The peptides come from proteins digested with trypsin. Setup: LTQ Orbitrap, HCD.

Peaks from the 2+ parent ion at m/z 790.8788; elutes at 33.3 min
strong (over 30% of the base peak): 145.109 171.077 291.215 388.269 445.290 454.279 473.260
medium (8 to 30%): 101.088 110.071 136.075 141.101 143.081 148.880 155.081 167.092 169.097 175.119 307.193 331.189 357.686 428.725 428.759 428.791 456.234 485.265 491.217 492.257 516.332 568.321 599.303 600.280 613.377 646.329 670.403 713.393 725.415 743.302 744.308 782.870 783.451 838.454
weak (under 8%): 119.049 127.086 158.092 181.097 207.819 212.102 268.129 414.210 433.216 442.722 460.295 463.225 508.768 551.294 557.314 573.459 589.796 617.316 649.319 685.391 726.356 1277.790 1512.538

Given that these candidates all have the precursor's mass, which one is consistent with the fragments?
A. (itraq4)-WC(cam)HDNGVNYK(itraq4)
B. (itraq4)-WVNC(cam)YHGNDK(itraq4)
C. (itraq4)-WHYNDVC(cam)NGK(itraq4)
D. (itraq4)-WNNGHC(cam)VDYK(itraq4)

A = (itraq4)-WC(cam)HDNGVNYK(itraq4). Matched b and y ions stand at 7 for A, 3 for B, 2 for C and 3 for D.

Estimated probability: 99%
Marked peaks:
110.071  imm(H)
136.075  imm(Y)
145.109  intact tag
291.215  y1
331.189  b1
454.279  y2
463.225  a2
491.217  b2
551.294  y3-17
568.321  y3
600.280  a3
743.302  b4
838.454  y6